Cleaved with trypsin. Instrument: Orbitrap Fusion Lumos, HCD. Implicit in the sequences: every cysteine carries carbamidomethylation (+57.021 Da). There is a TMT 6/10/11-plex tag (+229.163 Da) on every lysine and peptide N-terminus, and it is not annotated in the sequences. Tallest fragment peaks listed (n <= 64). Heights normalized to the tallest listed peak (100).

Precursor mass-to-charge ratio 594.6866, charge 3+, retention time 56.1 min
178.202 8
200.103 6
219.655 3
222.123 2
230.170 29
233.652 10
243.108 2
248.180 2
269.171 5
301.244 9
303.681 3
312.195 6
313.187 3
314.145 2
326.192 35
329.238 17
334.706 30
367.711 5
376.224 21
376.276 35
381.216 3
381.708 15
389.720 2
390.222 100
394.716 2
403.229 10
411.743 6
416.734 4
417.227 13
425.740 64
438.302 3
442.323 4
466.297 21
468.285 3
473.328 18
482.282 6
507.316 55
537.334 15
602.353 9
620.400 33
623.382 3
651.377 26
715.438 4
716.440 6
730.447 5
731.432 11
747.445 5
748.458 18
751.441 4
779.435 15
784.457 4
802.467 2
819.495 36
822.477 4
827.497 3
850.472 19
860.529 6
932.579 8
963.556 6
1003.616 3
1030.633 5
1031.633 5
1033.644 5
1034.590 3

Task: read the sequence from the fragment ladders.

Precursor m/z = 594.6866, charge = 3+, neutral mass = 1781.038 Da.

Series: y; read from: C-terminus; start: water plus a proton (19.018):
y1 376.276: +357.258 = K(+229.16)
y2 507.316: +131.040 = M
y3 620.400: +113.084 = L/I
y4 748.458: +128.058 = Q
y5 819.495: +71.037 = A
y6 932.579: +113.084 = L/I
y7 1003.616: +71.037 = A
From the last y ion up to MH+: 778.43 = residues not identified by this step

b series, read from the N-terminus, beginning at a proton (1.007):
b1 329.238: +328.231 = V with the terminal +229.16
b2 466.297: +137.059 = H
b3 537.334: +71.037 = A
b4 651.377: +114.043 = N
b5 779.435: +128.058 = Q
b6 850.472: +71.037 = A
b7 963.556: +113.084 = L/I
b8 1034.590: +71.034 = A

The matched peptide is VHANQAIAQLMK, calculated mass 1781.039 Da. Note that the steps do not separate L from I.

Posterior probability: 0.99
Fragment assignments: 376.276 [y1], 507.316 [y2], 620.400 [y3], 748.458 [y4], 819.495 [y5], 932.579 [y6], 1003.616 [y7], 329.238 [b1], 466.297 [b2], 233.652 [b2(2+)], 537.334 [b3], 269.171 [b3(2+)], 651.377 [b4], 326.192 [b4(2+)], 779.435 [b5], 390.222 [b5(2+)], 850.472 [b6], 425.740 [b6(2+)], 963.556 [b7], 482.282 [b7(2+)], 1034.590 [b8], 730.447 [y4-H2O], 731.432 [y4-NH3], 802.467 [y5-NH3], 381.216 [b5-H2O(2+)], 381.708 [b5-NH3(2+)], 416.734 [b6-H2O(2+)], 417.227 [b6-NH3(2+)], 301.244 [a1], 438.302 [a2], 623.382 [a4], 751.441 [a5], 822.477 [a6], 200.103 [internal QA], 243.108 [internal NQ], 313.187 [internal QAI], 314.145 [internal ANQ], 230.170 [intact tag]